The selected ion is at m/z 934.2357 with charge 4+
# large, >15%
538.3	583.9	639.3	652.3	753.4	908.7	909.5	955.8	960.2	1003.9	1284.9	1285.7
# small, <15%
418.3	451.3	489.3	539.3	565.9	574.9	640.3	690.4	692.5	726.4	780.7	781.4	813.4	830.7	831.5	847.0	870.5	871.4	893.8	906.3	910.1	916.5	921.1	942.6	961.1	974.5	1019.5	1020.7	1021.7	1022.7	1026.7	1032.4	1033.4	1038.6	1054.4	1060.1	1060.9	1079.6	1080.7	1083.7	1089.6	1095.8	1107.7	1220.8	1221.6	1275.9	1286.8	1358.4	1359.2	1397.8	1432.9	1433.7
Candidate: (tmtpro)-IQVM(ox)VQPSEDIVRPEN(deam)GPEQPQAGSSTSK(tmtpro)
Conf.: 80%
Close rivals: (tmtpro)-IQVMVQP(ox)SEDIVRPEN(deam)GPEQPQAGSSTSK(tmtpro) (confidence 5%)
Source protein: Sodium- and chloride-dependent GABA transporter 1 (SLC6A1, P30531); Residues: 567-595; Taxon: Homo sapiens; Precursor neutral mass: 3732.914 Da
Labelled peaks (first sequence): 418.3 b1, 451.3 y1, 538.3 y2, 539.3 y2 M+1, 583.9 y9^2, 639.3 y3, 640.3 y3 M+1, 726.4 y4, 813.4 y5, 830.7 b12^2, 847.0 y14^2, 870.5 y6, 871.4 y6 M+1, 908.7 b13^2, 960.2 y16^2, 1019.5 b6, 1021.7 b15^2, 1107.7 b17^2, 1220.8 b19^2, 1284.9 b20^2, 1358.4 y23^2, 1432.9 b23^2

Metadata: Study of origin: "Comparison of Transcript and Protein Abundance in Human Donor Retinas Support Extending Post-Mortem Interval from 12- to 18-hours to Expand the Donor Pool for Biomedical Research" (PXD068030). The sample derives from Homo sapiens. Recorded for this sample: material: retina (macular punch inferior to fovea); mixed in multiplex: post-mortem interval 12 h and 18 h, 7 donors; fraction: high pH fraction 22% acetonitrile. Protease for the digest: trypsin. How were the spectra acquired? On Orbitrap Eclipse, using CID. Low-resolution MS/MS; allow 0.5 m/z on fragment masses.